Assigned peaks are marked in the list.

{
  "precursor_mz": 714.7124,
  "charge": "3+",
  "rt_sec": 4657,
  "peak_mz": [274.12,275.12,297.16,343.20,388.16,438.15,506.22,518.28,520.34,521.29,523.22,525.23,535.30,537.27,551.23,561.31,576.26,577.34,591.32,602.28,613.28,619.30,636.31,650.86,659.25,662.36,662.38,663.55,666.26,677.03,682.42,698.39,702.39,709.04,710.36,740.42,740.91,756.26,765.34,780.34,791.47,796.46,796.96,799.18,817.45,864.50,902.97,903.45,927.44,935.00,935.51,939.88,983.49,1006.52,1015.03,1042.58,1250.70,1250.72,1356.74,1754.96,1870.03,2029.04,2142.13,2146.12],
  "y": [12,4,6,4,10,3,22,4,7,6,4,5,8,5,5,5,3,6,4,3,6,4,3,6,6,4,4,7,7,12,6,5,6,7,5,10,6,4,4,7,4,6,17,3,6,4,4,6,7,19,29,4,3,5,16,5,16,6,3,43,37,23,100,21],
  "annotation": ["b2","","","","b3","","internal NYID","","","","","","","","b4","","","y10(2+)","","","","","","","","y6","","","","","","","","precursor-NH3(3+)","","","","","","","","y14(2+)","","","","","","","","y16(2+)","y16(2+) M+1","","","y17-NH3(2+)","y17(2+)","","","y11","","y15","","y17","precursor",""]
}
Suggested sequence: IC(+57.02)NYIDIPLQHISDSILK
Confidence: high
Lower-ranked matches: none found
PTMs: carbamidomethylation on C2
Formula: C96H156N24O29S
Monoisotopic mass: 2141.1191 Da
Mass error: -1.7 ppm
Backbone bonds with an ion: 7 of 17
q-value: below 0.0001
Protein match: Ribosomal protein uS12 methylthiotransferase RimO (rimO, A5FA30)
Measured neutral mass: 2141.115 Da

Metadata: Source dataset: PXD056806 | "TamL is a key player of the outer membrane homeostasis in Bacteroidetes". The sample analysed here came from Flavobacterium johnsoniae. Experimental condition: medium: CYE medium. The sample was digested using trypsin. Data acquired on timsTOF Pro.